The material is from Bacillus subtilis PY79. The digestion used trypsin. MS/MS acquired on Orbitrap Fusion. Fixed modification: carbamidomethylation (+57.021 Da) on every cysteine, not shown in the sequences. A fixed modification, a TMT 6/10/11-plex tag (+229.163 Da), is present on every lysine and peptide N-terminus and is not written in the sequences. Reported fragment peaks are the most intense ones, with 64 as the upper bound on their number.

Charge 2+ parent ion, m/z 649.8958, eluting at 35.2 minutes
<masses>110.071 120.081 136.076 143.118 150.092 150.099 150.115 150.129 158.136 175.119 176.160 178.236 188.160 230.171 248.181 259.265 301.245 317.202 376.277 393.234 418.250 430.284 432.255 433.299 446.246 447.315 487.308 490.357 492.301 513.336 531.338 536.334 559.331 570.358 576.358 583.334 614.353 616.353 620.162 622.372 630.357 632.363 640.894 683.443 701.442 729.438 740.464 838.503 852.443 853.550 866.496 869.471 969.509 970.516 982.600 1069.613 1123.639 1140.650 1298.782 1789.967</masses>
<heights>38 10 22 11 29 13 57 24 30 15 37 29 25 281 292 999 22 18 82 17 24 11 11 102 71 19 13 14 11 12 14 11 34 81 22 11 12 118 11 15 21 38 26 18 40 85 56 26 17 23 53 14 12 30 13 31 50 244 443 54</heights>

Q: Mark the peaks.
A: 376.277 = y1, 433.299 = y2, 570.358 = y3, 683.443 = y4, 740.464 = y5, 853.550 = y6, 982.600 = y7, 317.202 = b1, 446.246 = b2, 559.331 = b3, 616.353 = b4, 729.438 = b5, 866.496 = b6, 418.250 = a2, 531.338 = a3, 701.442 = a5, 838.503 = a6, 640.894 = precursor-H2O++, 1298.782 = precursor, 110.071 = Imm-H, 230.171 = whole tag

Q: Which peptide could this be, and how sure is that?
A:
1. SELGLHGK [near certain, 99%]

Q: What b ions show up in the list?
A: b1, b2, b3, b4, b5 and b6.